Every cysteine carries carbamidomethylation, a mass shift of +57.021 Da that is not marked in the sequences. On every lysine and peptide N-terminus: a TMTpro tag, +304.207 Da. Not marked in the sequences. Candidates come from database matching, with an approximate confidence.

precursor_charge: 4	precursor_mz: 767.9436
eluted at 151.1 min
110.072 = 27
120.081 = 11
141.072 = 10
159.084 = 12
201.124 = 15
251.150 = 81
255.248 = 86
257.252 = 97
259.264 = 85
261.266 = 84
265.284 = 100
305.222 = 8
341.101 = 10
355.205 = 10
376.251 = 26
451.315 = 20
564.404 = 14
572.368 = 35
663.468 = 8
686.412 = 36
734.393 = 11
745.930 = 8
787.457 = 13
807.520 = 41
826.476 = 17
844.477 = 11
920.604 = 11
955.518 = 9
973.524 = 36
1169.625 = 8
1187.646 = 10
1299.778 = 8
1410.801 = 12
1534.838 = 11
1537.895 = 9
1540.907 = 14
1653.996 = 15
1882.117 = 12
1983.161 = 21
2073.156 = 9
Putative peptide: APVNTGELTDLLIQQNHIGSVIK (99%)
Molecular formula: C124[13C]14H232N32[15N]4O41
Monoisotopic mass: 3067.7527 Da
Cleavages seen: 16 of 22
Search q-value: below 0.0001
Source protein: BRCA2 and CDKN1A-interacting protein (Bccip, G3IGN7)
Precursor neutral mass: 3067.745 Da
Residues whose order the peaks leave open: P2-V3, D10-L11, I13-Q14, Q15-H17, G19-S20
Annotation: imm(H) 110.072, b1 376.251, y1 451.315, y2 564.404, b3 572.368, y3 663.468, b4 686.412, b5 787.457, y5 807.520, b6-H2O 826.476, b6 844.477, y6 920.604, b7-H2O 955.518, b7 973.524, b9-H2O 1169.625, b9 1187.646, y9 1299.778, y10-NH3 1410.801, y11 1540.907, y12 1653.996, y14 1882.117, y15 1983.161

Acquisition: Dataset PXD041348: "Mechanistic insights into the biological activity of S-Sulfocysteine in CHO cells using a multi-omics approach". The sample was obtained from Cricetulus griseus. Conditions of this sample: run type: fraction series; strain: CHO-K1 GS; material: cells; extract: tryptic peptides, high pH reversed-phase fraction; fraction: fraction 4. Proteins were cut into peptides with trypsin. The measurements were made on timsTOF Pro.